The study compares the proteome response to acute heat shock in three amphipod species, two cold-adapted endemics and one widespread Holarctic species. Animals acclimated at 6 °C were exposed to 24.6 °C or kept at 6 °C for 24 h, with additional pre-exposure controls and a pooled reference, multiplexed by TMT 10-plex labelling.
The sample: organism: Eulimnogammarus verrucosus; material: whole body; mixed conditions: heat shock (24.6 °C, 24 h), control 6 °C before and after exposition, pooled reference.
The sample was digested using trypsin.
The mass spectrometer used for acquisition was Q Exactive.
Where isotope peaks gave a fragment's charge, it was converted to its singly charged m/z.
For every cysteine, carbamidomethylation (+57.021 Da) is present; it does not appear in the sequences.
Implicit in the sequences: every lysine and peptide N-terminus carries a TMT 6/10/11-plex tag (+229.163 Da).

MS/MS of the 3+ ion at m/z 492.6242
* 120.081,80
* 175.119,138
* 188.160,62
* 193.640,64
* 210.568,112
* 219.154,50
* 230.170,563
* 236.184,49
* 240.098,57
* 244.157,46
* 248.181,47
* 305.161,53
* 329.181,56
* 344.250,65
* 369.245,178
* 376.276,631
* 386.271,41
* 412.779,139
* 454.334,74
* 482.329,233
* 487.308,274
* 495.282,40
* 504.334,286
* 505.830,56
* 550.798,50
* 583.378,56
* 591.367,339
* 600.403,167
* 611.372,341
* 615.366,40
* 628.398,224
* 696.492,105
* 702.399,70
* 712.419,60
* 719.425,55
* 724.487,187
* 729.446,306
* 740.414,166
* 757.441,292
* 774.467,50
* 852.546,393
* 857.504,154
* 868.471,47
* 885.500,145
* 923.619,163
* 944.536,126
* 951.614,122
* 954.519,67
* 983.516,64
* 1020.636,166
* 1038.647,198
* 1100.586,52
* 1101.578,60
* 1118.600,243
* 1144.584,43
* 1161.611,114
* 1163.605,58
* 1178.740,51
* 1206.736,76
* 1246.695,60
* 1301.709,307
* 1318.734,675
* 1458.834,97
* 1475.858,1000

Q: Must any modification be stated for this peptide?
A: No, there is none to report.

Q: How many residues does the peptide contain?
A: 8 residues long.

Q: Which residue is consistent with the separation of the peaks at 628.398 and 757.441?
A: The gap comes to 129.043. The residue that fits is glutamate (E), residue mass 129.043.

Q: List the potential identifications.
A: RLEEQSQK, confident, 99%

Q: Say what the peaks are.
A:
376.276 y1
504.334 y2
591.367 y3
719.425 y4
386.271 b1
193.640 b1++
628.398 b3
757.441 b4
885.500 b5
1100.586 b7
550.798 b7++
487.308 y2-NH3
244.157 y2-NH3++
702.399 y4-NH3
482.329 b2-NH3
611.372 b3-NH3
740.414 b4-NH3
868.471 b5-NH3
954.519 b6-H2O
600.403 a3
729.446 a4
857.504 a5
1475.858 parent
230.170 tag ion

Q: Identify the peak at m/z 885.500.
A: m/z 885.500 is b5: the first 5 residues (RLEEQ), charge 1+.

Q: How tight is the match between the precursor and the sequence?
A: The calculated value is m/z 492.6243, and the resulting error is -0.1 ppm.

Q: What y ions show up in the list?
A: y1, y2, y3 and y4.

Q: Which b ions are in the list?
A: b1, b3, b4, b5 and b7.